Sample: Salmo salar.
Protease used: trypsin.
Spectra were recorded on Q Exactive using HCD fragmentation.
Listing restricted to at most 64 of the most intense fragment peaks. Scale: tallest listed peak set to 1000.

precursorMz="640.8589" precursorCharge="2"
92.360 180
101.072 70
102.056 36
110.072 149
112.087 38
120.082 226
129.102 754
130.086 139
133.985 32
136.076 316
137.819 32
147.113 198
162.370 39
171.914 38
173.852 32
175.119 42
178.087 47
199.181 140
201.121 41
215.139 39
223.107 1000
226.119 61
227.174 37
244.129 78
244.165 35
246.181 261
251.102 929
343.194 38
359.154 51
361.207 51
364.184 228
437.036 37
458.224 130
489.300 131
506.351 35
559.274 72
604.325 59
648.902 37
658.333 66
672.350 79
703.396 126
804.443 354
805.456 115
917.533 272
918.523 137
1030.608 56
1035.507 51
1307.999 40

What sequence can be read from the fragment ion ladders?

Charge 2+ and m/z 640.8589 put the neutral mass of the precursor at 1279.703 Da.

From the C-terminus, the y series, with water plus one proton (19.018) as its origin:
y1 147.113: +128.095 = K
y2 246.181: +99.068 = V
y3 361.207: +115.026 = D
y4 489.300: +128.093 = K
y5 604.325: +115.025 = D
y6 703.396: +99.071 = V
y7 804.443: +101.047 = T
y8 917.533: +113.090 = L/I
y9 1030.608: +113.075 = L/I
How far from the last y ion to MH+? 250.10 = maybe S + Y; order not shown

For the b series, read from the N-terminus and start from a proton (1.007):
b2 251.102: +250.095 = maybe S + Y; order not shown
b3 364.184: +113.082 = L/I

Putting the steps together: [gap 250.095]LLTVDKDVK. This is not a full sequence. Read L as L or I.

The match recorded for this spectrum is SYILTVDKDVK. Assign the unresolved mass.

The gap of 250.095 is SY, calculated 250.095.
Peptide mass: 1279.702 Da (calculated).

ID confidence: almost certain
Marked peaks: 147.113 (y1); 246.181 (y2); 361.207 (y3); 489.300 (y4); 604.325 (y5); 703.396 (y6); 804.443 (y7); 917.533 (y8); 1030.608 (y9); 251.102 (b2); 364.184 (b3); 129.102 (y1-H2O); 130.086 (y1-NH3); 343.194 (y3-H2O); 223.107 (a2); 199.181 (int. IL-CO); 201.121 (int. TV); 215.139 (int. LT); 227.174 (int. IL); 244.129 (int. DK); 359.154 (int. DKD); 458.224 (int. VDKD); 136.076 (Y immonium)